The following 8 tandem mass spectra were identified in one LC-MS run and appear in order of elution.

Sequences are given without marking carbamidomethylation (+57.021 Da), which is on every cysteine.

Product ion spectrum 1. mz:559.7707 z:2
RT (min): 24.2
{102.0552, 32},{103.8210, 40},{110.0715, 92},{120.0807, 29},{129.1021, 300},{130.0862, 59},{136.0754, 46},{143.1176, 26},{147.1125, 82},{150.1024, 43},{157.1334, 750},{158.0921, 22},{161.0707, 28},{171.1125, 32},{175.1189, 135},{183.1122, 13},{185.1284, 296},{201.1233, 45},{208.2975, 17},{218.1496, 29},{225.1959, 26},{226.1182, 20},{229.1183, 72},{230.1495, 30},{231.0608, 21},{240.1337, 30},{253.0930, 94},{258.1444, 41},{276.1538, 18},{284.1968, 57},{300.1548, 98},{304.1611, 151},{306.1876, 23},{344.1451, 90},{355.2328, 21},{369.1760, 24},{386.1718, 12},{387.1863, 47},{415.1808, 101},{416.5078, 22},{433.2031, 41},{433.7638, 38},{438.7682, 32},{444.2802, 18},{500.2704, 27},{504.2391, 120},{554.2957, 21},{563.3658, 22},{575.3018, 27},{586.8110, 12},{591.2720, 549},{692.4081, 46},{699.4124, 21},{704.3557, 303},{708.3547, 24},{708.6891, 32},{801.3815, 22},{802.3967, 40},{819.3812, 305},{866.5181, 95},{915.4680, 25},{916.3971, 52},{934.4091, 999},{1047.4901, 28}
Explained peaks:
y1+ +R 175.1189
y2+ +E 304.1611
y3+ +E 433.2031
y4+ +A 504.2391
y5+ +S 591.2720
y6+ +L 704.3557
y7+ +D 819.3812
y8+ +D 934.4091
y9+ +L 1047.4901
b2+ +AL 185.1284
b3+ +D 300.1548
b4+ +D 415.1808
y1-NH3+ 158.0921
y8-H2O+ 916.3971
a2+ 157.1334
a4+ 387.1863
internal LS-H2O 183.1122
internal LS 201.1233
internal LD 229.1183
internal DD 231.0608
internal LDD 344.1451
immonium E 102.0552
Best hit: ALDDLSAEER (very high, 99%)
Share of listed intensity explained: 71%
Order not shown by the fragments: none

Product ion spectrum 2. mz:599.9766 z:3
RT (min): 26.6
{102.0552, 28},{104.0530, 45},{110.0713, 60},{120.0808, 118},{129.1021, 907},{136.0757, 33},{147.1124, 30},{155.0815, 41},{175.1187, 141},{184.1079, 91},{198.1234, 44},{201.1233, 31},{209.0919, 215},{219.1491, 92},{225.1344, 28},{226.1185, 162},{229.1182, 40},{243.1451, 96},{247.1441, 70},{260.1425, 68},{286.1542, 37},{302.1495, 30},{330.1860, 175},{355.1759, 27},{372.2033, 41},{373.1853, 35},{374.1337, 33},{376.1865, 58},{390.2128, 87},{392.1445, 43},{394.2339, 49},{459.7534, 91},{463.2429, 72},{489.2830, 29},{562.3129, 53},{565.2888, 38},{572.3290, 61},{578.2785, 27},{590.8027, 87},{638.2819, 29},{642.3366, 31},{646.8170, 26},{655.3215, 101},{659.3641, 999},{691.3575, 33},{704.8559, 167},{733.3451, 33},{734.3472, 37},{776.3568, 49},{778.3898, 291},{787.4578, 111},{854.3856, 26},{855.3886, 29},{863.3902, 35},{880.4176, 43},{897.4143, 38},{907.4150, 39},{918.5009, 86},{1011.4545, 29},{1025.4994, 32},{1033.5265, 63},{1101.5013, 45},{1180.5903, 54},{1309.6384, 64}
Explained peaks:
y1+ +R 175.1187
y3+ +CK 463.2429
y4+ +V 562.3129
y5+ +P 659.3641
y5++ 330.1860
y6+ +K 787.4578
y6++ 394.2339
y7+ +M 918.5009
y7++ 459.7534
y8+ +D 1033.5265
y9+ +F 1180.5903
y9++ 590.8027
y10+ +E 1309.6384
y10++ 655.3215
y11++ +V 704.8559
y12++ +F 778.3898
b2+ +NK 243.1451
b3+ +F 390.2128
b4+ +V 489.2830
b7+ +EFD 880.4176
b8+ +M 1011.4545
y5-NH3+ 642.3366
b2-H2O+ 225.1344
b2-NH3+ 226.1185
b3-H2O+ 372.2033
b3-NH3+ 373.1853
b7-NH3+ 863.3902
internal VE-CO 201.1233
internal FV-CO 219.1491
internal VE 229.1182
internal FV 247.1441
internal MK 260.1425
internal EFD-H2O 374.1337
internal FVE 376.1865
internal EFD 392.1445
immonium E 102.0552
immonium M 104.0530
immonium F 120.0808
Best hit: NKFVEFDMKPVCKR (very high, 99%)
Share of listed intensity explained: 65%
Order not shown by the fragments: N1-K2, C12-K13

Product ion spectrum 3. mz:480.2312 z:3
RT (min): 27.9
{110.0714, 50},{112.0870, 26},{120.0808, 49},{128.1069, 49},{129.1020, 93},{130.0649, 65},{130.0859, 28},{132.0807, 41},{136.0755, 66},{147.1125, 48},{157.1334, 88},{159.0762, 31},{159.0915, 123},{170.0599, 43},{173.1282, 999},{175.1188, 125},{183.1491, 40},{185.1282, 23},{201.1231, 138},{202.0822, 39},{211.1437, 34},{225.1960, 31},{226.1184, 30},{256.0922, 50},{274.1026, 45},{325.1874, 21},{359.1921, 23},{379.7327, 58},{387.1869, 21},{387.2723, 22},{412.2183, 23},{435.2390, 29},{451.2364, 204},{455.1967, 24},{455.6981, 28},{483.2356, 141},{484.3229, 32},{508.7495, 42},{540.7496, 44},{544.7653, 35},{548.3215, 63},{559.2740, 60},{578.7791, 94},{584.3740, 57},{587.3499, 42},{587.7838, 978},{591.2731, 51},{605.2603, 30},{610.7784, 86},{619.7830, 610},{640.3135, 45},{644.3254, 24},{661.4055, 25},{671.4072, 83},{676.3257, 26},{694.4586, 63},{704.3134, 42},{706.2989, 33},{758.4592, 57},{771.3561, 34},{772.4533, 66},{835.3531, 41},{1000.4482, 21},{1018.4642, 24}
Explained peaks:
y1+ +R 175.1188
y7++ 483.2356
y8++ +D 540.7496
y9++ +T 591.2731
y10++ +G 619.7830
y11++ +L 676.3257
b2+ +SL 201.1231
b4+ +GT 359.1921
y5-NH3+ 704.3134
y6-NH3+ 835.3531
y7-CH4SO++ 451.2364
y8-CH4SO++ 508.7495
y9-CH4SO++ 559.2740
y10-CH4SO++ 587.7838
y10-H2O++ 610.7784
y11-CH4SO++ 644.3254
a2+ 173.1282
internal GT 159.0762
internal GTD-H2O 256.0922
internal GTD 274.1026
internal LGTD 387.1869
immonium R-NH3 112.0870
Best hit: SLGTDLMNEM(+15.99)RR (high, 95%); alternatively SLGTDLM(+15.99)NEMRR (very low, 5%)
Localization is not certain.
Share of listed intensity explained: 66%
Order not shown by the fragments: L6-R11

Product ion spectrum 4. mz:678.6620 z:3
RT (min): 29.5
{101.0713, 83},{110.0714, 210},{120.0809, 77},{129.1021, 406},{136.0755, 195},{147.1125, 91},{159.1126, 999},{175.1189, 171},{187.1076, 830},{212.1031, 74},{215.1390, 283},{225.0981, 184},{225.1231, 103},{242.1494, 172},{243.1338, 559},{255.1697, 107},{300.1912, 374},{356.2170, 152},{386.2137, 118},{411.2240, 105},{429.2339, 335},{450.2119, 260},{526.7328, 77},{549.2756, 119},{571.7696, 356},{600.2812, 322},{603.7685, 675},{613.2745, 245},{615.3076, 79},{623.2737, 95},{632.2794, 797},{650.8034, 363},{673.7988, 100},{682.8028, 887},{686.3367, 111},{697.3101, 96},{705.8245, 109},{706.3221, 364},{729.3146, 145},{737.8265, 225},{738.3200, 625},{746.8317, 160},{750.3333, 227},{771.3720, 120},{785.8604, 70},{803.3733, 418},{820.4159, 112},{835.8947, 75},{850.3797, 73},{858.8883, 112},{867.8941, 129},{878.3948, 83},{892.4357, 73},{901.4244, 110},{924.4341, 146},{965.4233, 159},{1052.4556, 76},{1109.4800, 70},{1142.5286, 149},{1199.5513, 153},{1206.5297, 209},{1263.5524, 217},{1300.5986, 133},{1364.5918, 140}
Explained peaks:
y1+ +R 175.1189
y4+ +GAM(+15.99) 450.2119
y5+ +Y 613.2745
y6+ +H 750.3333
y7+ +Q 878.3948
y8+ +S 965.4233
y9+ +S 1052.4556
y9++ 526.7328
y10+ +G 1109.4800
y11+ +P 1206.5297
y11++ 603.7685
y12+ +G 1263.5524
y12++ 632.2794
y13+ +T 1364.5918
y13++ 682.8028
y14++ +Q 746.8317
y15++ +L 803.3733
y16++ +E 867.8941
y17++ +L 924.4341
b2+ +SV 187.1076
b3+ +L 300.1912
b4+ +E 429.2339
y4-CH4SO+ 386.2137
y5-CH4SO+ 549.2756
y6-CH4SO+ 686.3367
y8-CH4SO+ 901.4244
y11-CH4SO+ 1142.5286
y11-CH4SO++ 571.7696
y12-CH4SO+ 1199.5513
y12-CH4SO++ 600.2812
y12-H2O++ 623.2737
y13-CH4SO+ 1300.5986
y13-CH4SO++ 650.8034
y13-H2O++ 673.7988
y14-H2O++ 737.8265
y14-NH3++ 738.3200
y15-CH4SO++ 771.3720
y16-CH4SO++ 835.8947
y16-H2O++ 858.8883
y17-CH4SO++ 892.4357
b4-H2O+ 411.2240
a2+ 159.1126
internal GPG 212.1031
internal LE-CO 215.1390
internal LE-H2O 225.1231
internal LQ 242.1494
internal LE 243.1338
internal LEL 356.2170
immonium Q 101.0713
immonium H 110.0714
immonium Y 136.0755
Best hit: SVLELQTGPGSSQHYGAM(+15.99)R (very high, 99%)
Share of listed intensity explained: 87%
Order not shown by the fragments: S1-V2, G16-M18

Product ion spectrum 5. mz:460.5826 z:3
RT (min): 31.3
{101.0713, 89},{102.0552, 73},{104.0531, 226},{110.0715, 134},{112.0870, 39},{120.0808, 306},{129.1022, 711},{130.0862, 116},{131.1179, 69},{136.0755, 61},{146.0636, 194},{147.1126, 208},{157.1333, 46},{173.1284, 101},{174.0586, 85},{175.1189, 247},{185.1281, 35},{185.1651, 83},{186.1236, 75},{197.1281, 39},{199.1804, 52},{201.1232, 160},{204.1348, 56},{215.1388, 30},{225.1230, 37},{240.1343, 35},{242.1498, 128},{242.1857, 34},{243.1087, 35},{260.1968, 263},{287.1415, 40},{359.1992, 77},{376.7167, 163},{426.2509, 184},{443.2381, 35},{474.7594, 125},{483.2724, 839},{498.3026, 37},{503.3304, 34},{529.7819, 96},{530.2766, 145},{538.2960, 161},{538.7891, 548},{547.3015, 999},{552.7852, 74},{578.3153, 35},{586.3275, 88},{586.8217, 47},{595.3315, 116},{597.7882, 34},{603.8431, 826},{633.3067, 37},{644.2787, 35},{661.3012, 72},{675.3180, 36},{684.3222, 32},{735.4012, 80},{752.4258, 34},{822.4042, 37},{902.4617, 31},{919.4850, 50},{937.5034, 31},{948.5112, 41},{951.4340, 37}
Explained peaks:
y1+ +R 175.1189
y6+ 752.4258
y6++ 376.7167
y7++ +V 426.2509
y8++ +N 483.2724
y9++ +Q 547.3015
y10++ +I 603.8431
b1+ +(+42.01)-M 174.0586
b2+ +I 287.1415
y6-NH3+ 735.4012
y8-NH3+ 948.5112
y8-NH3++ 474.7594
y9-NH3++ 538.7891
y10-NH3++ 595.3315
a1+ 146.0636
internal IQ 242.1498
internal QN 243.1087
immonium Q 101.0713
immonium M 104.0531
immonium H 110.0715
immonium R-NH3 112.0870
Best hit: (+42.01)-MIQNVGNHLRR (very high, 99%)
Share of listed intensity explained: 57%
Order not shown by the fragments: G6-R10

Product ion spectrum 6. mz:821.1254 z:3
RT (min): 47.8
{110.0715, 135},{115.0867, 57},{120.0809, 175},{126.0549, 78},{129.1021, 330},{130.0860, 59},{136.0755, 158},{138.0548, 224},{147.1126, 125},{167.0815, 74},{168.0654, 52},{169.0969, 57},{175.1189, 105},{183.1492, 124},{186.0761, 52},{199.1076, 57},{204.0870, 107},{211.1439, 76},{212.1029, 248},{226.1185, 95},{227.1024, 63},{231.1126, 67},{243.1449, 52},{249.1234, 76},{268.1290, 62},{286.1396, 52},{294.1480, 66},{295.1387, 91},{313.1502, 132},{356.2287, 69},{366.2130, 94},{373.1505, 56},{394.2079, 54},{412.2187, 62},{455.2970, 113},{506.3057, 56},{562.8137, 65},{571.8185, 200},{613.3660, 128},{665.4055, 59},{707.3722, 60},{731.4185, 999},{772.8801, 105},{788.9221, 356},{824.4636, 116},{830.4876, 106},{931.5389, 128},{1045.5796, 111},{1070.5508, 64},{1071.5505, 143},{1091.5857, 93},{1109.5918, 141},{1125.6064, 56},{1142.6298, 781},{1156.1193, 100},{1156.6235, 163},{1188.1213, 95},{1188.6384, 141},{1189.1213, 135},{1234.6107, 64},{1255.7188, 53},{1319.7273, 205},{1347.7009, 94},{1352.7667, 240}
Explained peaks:
y1+ +R 175.1189
y4+ +FIA 506.3057
y6+ +PQ 731.4185
y6++ 366.2130
y7+ +V 830.4876
y8+ +T 931.5389
y9+ +N 1045.5796
y10+ +P 1142.6298
y10++ 571.8185
y11+ +L 1255.7188
y12+ +P 1352.7667
b2+ +NK 243.1449
b3+ +L 356.2287
b4+ +V 455.2970
b6+ +GT 613.3660
b8+ +PN 824.4636
b11+ +PST 1109.5918
b13+ +PL 1319.7273
y10-NH3+ 1125.6064
y10-H2O++ 562.8137
b2-NH3+ 226.1185
b11-H2O+ 1091.5857
b12-H2O+ 1188.6384
internal PL-CO 183.1492
internal TP 199.1076
internal PL 211.1439
internal PN 212.1029
internal PST-H2O 268.1290
internal PST 286.1396
internal TPN-H2O 295.1387
internal TPN 313.1502
internal PNTV 412.2187
immonium F 120.0809
Best hit: NKLVGTPNPSTPLPNTVPQFIAR (very high, 99%)
Share of listed intensity explained: 61%
Order not shown by the fragments: N1-K2, G5-T6, P7-N8, P9-T11, P18-Q19, F20-A22

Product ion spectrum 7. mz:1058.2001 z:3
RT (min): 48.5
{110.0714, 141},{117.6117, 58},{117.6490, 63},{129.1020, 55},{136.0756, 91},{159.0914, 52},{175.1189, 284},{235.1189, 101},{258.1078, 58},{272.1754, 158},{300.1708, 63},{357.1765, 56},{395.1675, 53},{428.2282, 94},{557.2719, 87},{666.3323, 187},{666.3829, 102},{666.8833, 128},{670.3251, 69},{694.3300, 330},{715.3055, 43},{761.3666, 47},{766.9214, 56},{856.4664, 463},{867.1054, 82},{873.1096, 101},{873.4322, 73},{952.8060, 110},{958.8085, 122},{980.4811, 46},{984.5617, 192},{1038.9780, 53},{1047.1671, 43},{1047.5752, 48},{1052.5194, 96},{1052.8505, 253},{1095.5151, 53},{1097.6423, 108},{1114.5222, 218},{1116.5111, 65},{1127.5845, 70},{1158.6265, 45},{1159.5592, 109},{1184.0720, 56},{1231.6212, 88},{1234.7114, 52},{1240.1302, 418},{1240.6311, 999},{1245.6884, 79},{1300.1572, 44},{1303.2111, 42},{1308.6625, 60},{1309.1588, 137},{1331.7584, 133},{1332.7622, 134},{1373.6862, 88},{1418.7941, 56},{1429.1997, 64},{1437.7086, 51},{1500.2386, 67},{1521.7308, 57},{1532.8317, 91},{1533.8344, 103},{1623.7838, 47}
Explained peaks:
y1+ +R 175.1189
y7+ 856.4664
y8+ +K 984.5617
y9+ +L 1097.6423
y10+ +H 1234.7114
y11+ +P 1331.7584
y11++ 666.3829
y12+ +S 1418.7941
y13+ +N 1532.8317
y13++ 766.9214
y21++ 1240.1302
y22++ +H 1308.6625
b2+ +WI 300.1708
b3+ +Q 428.2282
b4+ +E 557.2719
b5+ +H 694.3300
y21-NH3++ 1231.6212
y22-NH3++ 1300.1572
a2+ 272.1754
a5+ 666.3323
prec-NH3+++ 1052.5194
internal HP 235.1189
internal QE 258.1078
internal QEH 395.1675
immonium H 110.0714
immonium Y 136.0756
immonium W 159.0914
y11++ isotope 666.8833
prec-NH3+++ isotope 1052.8505
y21++ isotope 1240.6311
y22++ isotope 1309.1588
y11+ isotope 1332.7622
y13+ isotope 1533.8344
Best hit: WIQEHPECAYNLVNSPHLKPAWVLDR (high, 90%)
Share of listed intensity explained: 71%
Order not shown by the fragments: W1-I2, P6-V13, P20-D25

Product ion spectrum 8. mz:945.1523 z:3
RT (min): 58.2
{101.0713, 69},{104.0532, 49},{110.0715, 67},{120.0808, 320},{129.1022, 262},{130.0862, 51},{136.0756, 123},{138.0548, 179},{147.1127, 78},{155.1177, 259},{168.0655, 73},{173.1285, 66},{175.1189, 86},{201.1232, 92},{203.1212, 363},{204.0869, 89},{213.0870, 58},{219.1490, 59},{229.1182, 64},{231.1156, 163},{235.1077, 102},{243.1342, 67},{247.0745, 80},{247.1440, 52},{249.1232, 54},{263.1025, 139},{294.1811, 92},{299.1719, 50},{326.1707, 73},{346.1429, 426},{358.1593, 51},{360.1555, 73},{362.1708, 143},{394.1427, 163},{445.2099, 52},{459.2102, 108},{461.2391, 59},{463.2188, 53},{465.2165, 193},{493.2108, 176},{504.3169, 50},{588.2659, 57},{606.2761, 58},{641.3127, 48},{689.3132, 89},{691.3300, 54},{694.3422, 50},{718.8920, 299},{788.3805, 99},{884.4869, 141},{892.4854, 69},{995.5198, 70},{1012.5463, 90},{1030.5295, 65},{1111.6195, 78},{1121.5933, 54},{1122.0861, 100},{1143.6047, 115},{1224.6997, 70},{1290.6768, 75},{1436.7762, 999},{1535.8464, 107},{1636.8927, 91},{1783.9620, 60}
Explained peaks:
y1+ +K 147.1127
y2+ +F 294.1811
y7+ 884.4869
y8+ +Q 1012.5463
y9+ +V 1111.6195
y10+ +L 1224.6997
y12+ +PD 1436.7762
y12++ 718.8920
y13+ +V 1535.8464
y14+ +T 1636.8927
y15+ +F 1783.9620
y15++ 892.4854
y19++ 1121.5933
b2+ +VM 231.1156
b3+ +D 346.1429
b4+ +F 493.2108
y1-H2O+ 129.1022
y1-NH3+ 130.0862
y8-NH3+ 995.5198
a2+ 203.1212
a4+ 465.2165
internal VT-CO 173.1285
internal VT 201.1232
internal PD 213.0870
internal FV-CO 219.1490
internal DL 229.1182
internal DF-CO 235.1077
internal LE 243.1342
internal MD 247.0745
internal FV 247.1440
internal FT 249.1232
internal DF 263.1025
internal PDL 326.1707
internal DLE 358.1593
internal DFV 362.1708
internal MDF 394.1427
internal TDLE 459.2102
internal DFVT 463.2188
immonium Q 101.0713
immonium M 104.0532
immonium F 120.0808
immonium Y 136.0756
y19++ isotope 1122.0861
Best hit: VMDFVTDLEFTVPDLVQGKEYLFK (very high, 99%)
Share of listed intensity explained: 77%
Order not shown by the fragments: V1-M2, T6-E9, P13-D14, G18-L22

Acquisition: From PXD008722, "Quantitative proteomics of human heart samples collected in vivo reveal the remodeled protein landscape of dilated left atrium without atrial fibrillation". Sampled organism(s): Homo sapiens. Sample conditions: material: right atrium biopsy; clinical group: mitral valve regurgitation; fraction: 5. Cleaved with trypsin. For these measurements the instrument was Q Exactive and fragmentation was done by HCD.